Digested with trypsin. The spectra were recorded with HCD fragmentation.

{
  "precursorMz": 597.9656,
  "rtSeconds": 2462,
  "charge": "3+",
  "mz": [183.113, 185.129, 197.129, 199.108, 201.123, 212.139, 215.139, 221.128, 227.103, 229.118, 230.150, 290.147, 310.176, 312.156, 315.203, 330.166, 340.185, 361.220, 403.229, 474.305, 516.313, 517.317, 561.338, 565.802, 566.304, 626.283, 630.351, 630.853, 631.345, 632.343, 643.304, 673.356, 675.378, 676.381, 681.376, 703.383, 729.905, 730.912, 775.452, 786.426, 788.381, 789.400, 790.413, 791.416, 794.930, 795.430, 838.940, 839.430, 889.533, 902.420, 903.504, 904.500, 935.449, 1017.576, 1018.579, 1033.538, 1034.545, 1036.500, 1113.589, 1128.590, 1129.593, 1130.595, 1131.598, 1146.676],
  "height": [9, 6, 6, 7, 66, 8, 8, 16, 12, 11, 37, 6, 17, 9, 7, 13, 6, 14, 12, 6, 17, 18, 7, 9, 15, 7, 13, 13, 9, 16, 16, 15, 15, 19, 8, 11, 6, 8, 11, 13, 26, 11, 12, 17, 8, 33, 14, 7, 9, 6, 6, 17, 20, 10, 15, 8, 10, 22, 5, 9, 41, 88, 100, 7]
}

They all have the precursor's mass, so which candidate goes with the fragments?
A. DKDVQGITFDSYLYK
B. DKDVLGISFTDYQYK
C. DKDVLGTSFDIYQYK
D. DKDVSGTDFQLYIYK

The peptide is DKDVQGITFDSYLYK (A). Tally of matched b and y ions: 6 for A, 2 for B, 2 for C and 2 for D.

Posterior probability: 99%
Explained peaks: {"b2-NH3": 227.103, "y2": 310.176, "b6-NH3": 626.283, "b6": 643.304, "y5": 673.356, "y6": 788.381, "b8-H2O": 839.430, "y7": 935.449, "y8": 1036.500}